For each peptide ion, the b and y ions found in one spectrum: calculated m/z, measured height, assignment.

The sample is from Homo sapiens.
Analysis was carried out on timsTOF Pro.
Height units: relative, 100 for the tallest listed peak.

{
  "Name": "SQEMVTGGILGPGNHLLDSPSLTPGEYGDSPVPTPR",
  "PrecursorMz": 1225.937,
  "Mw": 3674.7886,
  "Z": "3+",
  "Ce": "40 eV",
  "mzs": [345.140, 470.272, 476.181, 575.249, 666.393, 676.297, 686.331, 733.319, 753.425, 790.340, 885.439, 903.424, 925.474, 986.468, 1016.508, 1073.530, 1102.554, 1153.078, 1227.604, 1274.601, 1371.654, 1472.702, 1500.757, 1505.709],
  "intensities": [74, 100, 54, 62, 48, 33, 53, 78, 36, 56, 64, 100, 20, 39, 8, 38, 86, 42, 79, 35, 54, 7, 83, 45],
  "ion": ["b3", "y4", "b4", "b5", "y6", "b6", "y13++", "b7", "y7", "b8", "y17++", "b9", "y9", "y19++", "b10", "b11", "b22++", "b23++", "b13", "y12", "y13", "y14", "y30++", "b30++"]
}

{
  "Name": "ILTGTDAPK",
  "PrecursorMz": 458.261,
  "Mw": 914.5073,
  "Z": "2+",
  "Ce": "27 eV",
  "mzs": [244.166, 315.203, 430.230, 531.277, 588.299, 689.346, 802.430],
  "intensities": [81, 60, 23, 50, 50, 100, 61],
  "ion": ["y2", "y3", "y4", "y5", "y6", "y7", "y8"]
}

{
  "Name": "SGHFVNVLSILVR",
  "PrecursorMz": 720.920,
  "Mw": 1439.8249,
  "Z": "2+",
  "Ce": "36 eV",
  "mzs": [274.187, 282.120, 387.271, 429.188, 528.257, 587.388, 642.299, 700.472, 741.368, 799.540, 913.583, 941.484, 1012.651, 1054.568, 1159.720, 1266.720],
  "intensities": [71, 100, 55, 76, 54, 77, 44, 63, 60, 51, 67, 44, 51, 16, 48, 49],
  "ion": ["y2", "b3", "y3", "b4", "b5", "y5", "b6", "y6", "b7", "y7", "y8", "b9", "y9", "b10", "y10", "b12"]
}

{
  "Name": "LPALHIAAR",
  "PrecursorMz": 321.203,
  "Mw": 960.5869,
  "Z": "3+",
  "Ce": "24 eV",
  "mzs": [284.172, 317.193, 430.277, 567.336, 680.420, 751.457],
  "intensities": [100, 58, 65, 41, 56, 44],
  "ion": ["y5++", "y3", "y4", "y5", "y6", "y7"]
}

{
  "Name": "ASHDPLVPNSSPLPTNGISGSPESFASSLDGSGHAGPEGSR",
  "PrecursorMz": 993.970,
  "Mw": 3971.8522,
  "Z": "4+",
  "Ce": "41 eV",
  "mzs": [506.234, 545.268, 553.267, 602.289, 621.299, 720.367, 867.407, 1016.454, 1018.495, 1044.964, 1145.023, 1173.533, 1413.635],
  "intensities": [67, 33, 40, 37, 43, 55, 22, 45, 21, 30, 100, 53, 35],
  "ion": ["y11++", "y5", "b11++", "y6", "b6", "b7", "y9", "y21++", "b10", "y22++", "y24++", "y25++", "y15"]
}

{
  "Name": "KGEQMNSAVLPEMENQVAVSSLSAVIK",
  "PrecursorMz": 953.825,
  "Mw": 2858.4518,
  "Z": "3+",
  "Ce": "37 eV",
  "mzs": [260.197, 359.265, 423.692, 430.302, 473.227, 517.334, 529.769, 574.265, 630.419, 658.383, 688.308, 708.336, 717.451, 772.858, 775.340, 804.483, 829.879, 846.377, 893.909, 901.472, 903.551, 943.443, 945.446, 958.014, 974.588, 978.961, 1028.495, 1058.530, 1072.012, 1073.656, 1143.604, 1201.715, 1273.154, 1284.625, 1415.666, 1658.751],
  "intensities": [80, 60, 100, 51, 57, 62, 35, 28, 71, 42, 40, 66, 50, 36, 34, 56, 49, 38, 42, 96, 42, 58, 21, 49, 64, 39, 50, 96, 54, 38, 33, 43, 56, 29, 6, 29],
  "ion": ["y2", "y3", "b8++", "y4", "b9++", "y5", "b10++", "b5", "y6", "y13++", "b6", "b13++", "y7", "b14++", "b7", "y8", "b15++", "b8", "b16++", "y17++", "y9", "b17++", "b9", "y18++", "y10", "b18++", "b19++", "b10", "b20++", "y11", "y22++", "y12", "y24++", "b12", "b13", "b15"]
}

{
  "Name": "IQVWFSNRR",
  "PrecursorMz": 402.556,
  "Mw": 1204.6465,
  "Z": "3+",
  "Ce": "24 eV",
  "mzs": [242.150, 331.220, 340.185, 433.225, 482.759, 516.275, 532.295, 546.789, 674.366, 679.363, 865.443],
  "intensities": [60, 80, 39, 100, 77, 53, 59, 98, 66, 27, 64],
  "ion": ["b2", "y2", "y5++", "y6++", "y7++", "b8++", "y4", "y8++", "b5", "y5", "y6"]
}

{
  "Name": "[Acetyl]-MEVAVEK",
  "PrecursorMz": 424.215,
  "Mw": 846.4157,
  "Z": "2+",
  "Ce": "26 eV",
  "mzs": [276.155, 303.101, 375.224, 446.261, 545.329, 674.372],
  "intensities": [100, 62, 74, 80, 82, 23],
  "ion": ["y2", "b2", "y3", "y4", "y5", "y6"]
}

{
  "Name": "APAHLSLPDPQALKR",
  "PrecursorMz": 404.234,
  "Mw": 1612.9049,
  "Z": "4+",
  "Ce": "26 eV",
  "mzs": [303.214, 414.240, 487.335, 615.394, 712.446, 827.473, 924.526],
  "intensities": [100, 97, 72, 97, 66, 65, 55],
  "ion": ["y2", "y7++", "y4", "y5", "y6", "y7", "y8"]
}

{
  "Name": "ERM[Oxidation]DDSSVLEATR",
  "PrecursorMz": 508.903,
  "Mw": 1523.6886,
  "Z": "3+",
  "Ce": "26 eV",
  "mzs": [295.169, 347.204, 433.186, 476.246, 548.213, 589.330, 625.272, 663.240, 688.399, 750.272, 775.431, 837.304, 936.373],
  "intensities": [43, 44, 31, 100, 40, 39, 17, 33, 49, 22, 36, 35, 40],
  "ion": ["y5++", "y3", "b3", "y4", "b4", "y5", "b11++", "b5", "y6", "b6", "y7", "b7", "b8"]
}

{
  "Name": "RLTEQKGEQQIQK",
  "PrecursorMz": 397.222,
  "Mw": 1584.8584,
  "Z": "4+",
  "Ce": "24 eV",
  "mzs": [270.192, 371.240, 388.255, 471.754, 500.283, 516.314, 535.783, 628.341, 756.436, 813.458, 830.437, 958.532],
  "intensities": [81, 54, 56, 100, 65, 56, 71, 27, 65, 68, 46, 69],
  "ion": ["b2", "b3", "y3", "b8++", "b4", "y4", "b9++", "b5", "b6", "b7", "y7", "y8"]
}